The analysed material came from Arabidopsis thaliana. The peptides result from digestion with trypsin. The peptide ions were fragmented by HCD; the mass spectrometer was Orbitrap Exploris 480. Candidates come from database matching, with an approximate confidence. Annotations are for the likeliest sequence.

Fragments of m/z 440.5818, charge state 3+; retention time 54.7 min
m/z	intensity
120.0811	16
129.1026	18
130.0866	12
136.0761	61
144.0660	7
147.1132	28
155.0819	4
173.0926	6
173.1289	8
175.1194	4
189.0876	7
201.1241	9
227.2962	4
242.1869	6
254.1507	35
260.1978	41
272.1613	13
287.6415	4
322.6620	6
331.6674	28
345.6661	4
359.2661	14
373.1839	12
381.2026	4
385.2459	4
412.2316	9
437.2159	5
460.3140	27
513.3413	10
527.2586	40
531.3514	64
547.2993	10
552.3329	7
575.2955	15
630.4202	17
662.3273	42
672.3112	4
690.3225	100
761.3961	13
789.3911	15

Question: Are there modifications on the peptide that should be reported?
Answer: The answer is no.

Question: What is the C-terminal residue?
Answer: Residue: lysine (K).

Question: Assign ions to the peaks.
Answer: {"147.11": "y(1)+ +K", "260.20": "y(2)+ +L", "359.27": "y(3)+ +V", "460.31": "y(4)+ +T", "531.35": "y(5)+ +A", "630.42": "y(6)+ +V", "552.33": "y(10)++", "373.18": "b(3)+ +DTR", "527.26": "b(5)+ +PG", "690.32": "b(6)+ +Y", "345.67": "b(6)++", "789.39": "b(7)+ +V", "129.10": "y(1)-H2O+", "130.09": "y(1)-NH3+", "242.19": "y(2)-H2O+", "513.34": "y(5)-H2O+", "672.31": "b(6)-H2O+", "189.09": "a(2)+", "662.33": "a(6)+", "761.40": "a(7)+", "155.08": "internal PG", "173.09": "internal AT", "173.13": "internal TV-CO", "201.12": "internal TV", "254.15": "internal VAT-H2O", "272.16": "internal VAT", "385.25": "internal ATVL", "412.23": "internal TRPG", "136.08": "Imm-Y"}

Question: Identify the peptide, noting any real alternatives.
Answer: DTRPGYVATVLK, 0.99

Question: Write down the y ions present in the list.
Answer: y1, y2, y3, y4, y5, y6 and y10.

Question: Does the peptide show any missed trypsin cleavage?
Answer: No.

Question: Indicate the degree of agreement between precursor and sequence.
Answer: Theoretical m/z = 440.5821, thus error = -0.7 ppm.